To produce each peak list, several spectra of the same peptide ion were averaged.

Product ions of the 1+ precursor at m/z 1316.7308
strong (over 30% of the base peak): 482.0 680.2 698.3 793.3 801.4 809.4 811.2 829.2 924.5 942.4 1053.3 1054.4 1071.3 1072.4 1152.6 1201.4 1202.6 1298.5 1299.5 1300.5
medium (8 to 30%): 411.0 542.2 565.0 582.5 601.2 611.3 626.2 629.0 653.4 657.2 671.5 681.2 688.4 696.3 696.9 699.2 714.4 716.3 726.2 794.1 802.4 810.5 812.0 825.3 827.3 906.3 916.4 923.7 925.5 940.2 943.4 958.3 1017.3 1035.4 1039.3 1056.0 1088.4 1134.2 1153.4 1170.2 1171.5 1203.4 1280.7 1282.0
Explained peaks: 801.4 y7+, 916.4 y8+ +D, 1017.3 y9+ +T, 1088.4 y10+ +A, 1201.4 y11+ +L, 629.0 b6+, 716.3 b7+ +S, 829.2 b8+ +L, 942.4 b9+ +I, 1071.3 b10+ +E, 698.3 b7-H2O+, 811.2 b8-H2O+, 924.5 b9-H2O+, 1053.3 b10-H2O+, 1152.6 b11-H2O+, 601.2 y5+ or a6+, 1298.5 precursor-H2O+, 1299.5 precursor-NH3+, 699.2 b7-H2O+ iso1, 802.4 y7+ iso1, 925.5 b9-H2O+ iso1, 943.4 b9+ iso1, 1054.4 b10-H2O+ iso1, 1072.4 b10+ iso1, 1153.4 b11-H2O+ iso1, 1202.6 y11+ iso1
Call: DLATDLSLIEVK
Est. probability: 0.99
PTMs: none; Monoisotopic mass: 1315.7235 Da; Bond coverage: 10 of 11; Organism: Rattus norvegicus; Order not shown by the fragments: V11-K12

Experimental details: Derived from Rattus norvegicus. The technique used to fragment the peptides was CID. The fragment scans are low resolution (about ±0.5 m/z).